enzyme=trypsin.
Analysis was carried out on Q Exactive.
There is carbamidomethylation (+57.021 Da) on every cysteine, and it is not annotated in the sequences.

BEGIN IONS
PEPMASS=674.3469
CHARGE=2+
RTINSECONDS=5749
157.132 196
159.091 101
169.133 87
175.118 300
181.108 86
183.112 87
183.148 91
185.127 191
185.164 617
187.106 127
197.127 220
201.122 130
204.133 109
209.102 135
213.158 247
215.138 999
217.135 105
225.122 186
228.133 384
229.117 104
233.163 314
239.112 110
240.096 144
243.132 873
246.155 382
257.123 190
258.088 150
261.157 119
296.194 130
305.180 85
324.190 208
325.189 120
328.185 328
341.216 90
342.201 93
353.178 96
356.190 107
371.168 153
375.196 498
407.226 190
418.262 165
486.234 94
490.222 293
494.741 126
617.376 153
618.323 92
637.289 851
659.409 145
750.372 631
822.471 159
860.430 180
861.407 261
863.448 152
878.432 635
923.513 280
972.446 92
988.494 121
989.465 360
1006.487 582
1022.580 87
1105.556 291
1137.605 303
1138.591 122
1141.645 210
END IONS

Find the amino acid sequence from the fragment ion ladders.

A precursor at m/z 674.3469 with charge 2+ means a neutral mass of 1346.679 Da.

With water plus a proton (19.018) as the starting point, the y ladder from the C-terminus reads:
y1 175.118: +156.100 = R
y2 246.155: +71.037 = A
y3 375.196: +129.041 = E
y4 490.222: +115.026 = D
y5 637.289: +147.067 = F
y6 750.372: +113.083 = L/I
y7 878.432: +128.060 = Q
y8 1006.487: +128.055 = Q
y9 1105.556: +99.069 = V
Subtract the last y ion from the whole peptide (MH+): 242.13 = a gap that fits E + L/I, or K + N (order open)

b ions: N-terminus first, starting mass one proton (1.007):
b2 243.132: +242.125 = a gap that fits E + L/I, or K + N (order open)
b3 342.201: +99.069 = V

Sequence with mass gaps: <242.125>VQQLFDEAR. L is written for L/I.

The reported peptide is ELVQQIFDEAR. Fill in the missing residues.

EL weighs 242.127, for the gap of 242.125.
Its calculated mass is 1346.683 Da, and the precursor gives 1346.679.

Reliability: 99%
Peak annotations: 175.118: y(1); 185.164: int(LV-CO); 213.158: int(LV); 215.138: a(2); 225.122: b(2)-H2O; 228.133: int(VQ); 233.163: int(IF-CO); 243.132: b(2); 246.155: y(2); 257.123: int(QQ); 261.157: int(IF); 324.190: b(3)-H2O; 341.216: int(LVQ); 342.201: b(3); 356.190: int(VQQ); 375.196: y(3); 490.222: y(4); 494.741: y(8)-H2O 2+; 637.289: y(5); 750.372: y(6); 861.407: y(7)-NH3; 878.432: y(7); 989.465: y(8)-NH3; 1006.487: y(8); 1105.556: y(9)